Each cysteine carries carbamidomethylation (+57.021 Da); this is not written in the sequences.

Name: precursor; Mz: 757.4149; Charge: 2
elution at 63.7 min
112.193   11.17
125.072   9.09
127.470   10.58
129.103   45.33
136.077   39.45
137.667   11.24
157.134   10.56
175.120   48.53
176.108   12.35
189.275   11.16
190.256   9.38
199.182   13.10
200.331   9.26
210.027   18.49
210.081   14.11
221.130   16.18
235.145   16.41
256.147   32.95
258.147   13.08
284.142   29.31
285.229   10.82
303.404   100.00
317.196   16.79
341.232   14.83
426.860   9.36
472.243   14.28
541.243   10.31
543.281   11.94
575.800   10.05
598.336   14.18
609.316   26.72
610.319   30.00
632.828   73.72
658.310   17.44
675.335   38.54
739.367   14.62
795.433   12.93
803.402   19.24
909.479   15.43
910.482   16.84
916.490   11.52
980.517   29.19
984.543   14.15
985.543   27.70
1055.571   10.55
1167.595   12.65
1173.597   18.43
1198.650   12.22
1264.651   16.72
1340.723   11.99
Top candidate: ALRQEIAASQEAAR
Chance of being right: 0.90
Modifications: none | Formula: C62H108N22O22 | Theoretical neutral mass: 1512.8009 Da | Precursor error: +9.5 ppm | Bond coverage: 5 of 13 | Species: Drosophila melanogaster | Observed mass: 1512.815 Da
Identified fragments:
a2: 157.13
y1: 175.12
y3: 317.20
b3: 341.23
b5: 598.34
y8: 803.40
y9: 916.49
y11: 1173.60

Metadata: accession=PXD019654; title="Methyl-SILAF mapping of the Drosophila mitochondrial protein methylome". Organism(s): Drosophila melanogaster. Larvae grown on holidic food with light or isotope-labelled serine; total larval proteins reduced, alkylated, trypsin-digested, desalted on C18; LC-MS/MS on Q Exactive HF. The protease used was trypsin. Spectra were acquired by HCD fragmentation.